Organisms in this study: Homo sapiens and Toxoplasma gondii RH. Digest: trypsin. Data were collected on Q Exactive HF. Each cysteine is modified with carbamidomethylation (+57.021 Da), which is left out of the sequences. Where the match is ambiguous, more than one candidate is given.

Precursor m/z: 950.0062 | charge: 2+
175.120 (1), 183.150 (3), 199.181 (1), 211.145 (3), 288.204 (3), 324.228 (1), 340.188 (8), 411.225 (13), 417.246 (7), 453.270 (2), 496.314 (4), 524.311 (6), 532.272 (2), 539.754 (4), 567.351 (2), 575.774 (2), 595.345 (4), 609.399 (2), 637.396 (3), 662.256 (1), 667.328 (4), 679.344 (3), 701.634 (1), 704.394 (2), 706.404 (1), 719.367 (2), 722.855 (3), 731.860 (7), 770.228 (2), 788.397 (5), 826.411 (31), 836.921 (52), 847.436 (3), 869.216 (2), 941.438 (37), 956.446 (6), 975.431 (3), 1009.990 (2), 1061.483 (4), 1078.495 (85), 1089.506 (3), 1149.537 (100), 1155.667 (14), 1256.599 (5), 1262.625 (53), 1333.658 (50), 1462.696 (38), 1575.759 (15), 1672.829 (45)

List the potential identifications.
LLPLEALAHDFFDELR (prob. 0.99)

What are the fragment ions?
{"y(1) +R": 175.120, "y(2) +L": 288.204, "y(3) +E": 417.246, "y(4) +D": 532.272, "y(5) +F": 679.344, "y(6) +F": 826.411, "y(7) +D": 941.438, "y(8) +H": 1078.495, "y(8) 2+": 539.754, "y(9) +A": 1149.537, "y(10) +L": 1262.625, "y(11) +A": 1333.658, "y(11) 2+": 667.328, "y(12) +E": 1462.696, "y(12) 2+": 731.860, "y(13) 2+ +L": 788.397, "y(14) +P": 1672.829, "y(14) 2+": 836.921, "b(3) +LLP": 324.228, "b(6) +LEA": 637.396, "y(8)-NH3": 1061.483, "y(12)-H2O 2+": 722.855, "a(2)": 199.181, "a(6)": 609.399, "internal LP-CO": 183.150, "internal LP": 211.145, "internal PLE": 340.188, "internal PLEA": 411.225, "internal LPLE": 453.270, "internal PLEAL": 524.311, "internal PLEALA": 595.345}

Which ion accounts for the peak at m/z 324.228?
m/z 324.228 is labelled b(3), which refers to the first 3 residues (LLP), charge 1+.

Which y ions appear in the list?
y1, y2, y3, y4, y5, y6, y7, y8, y9, y10, y11, y12, y13 and y14.

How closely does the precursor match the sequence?
m/z (calc) = 950.0042; error = +2.1 ppm.

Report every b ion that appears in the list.
b3 and b6.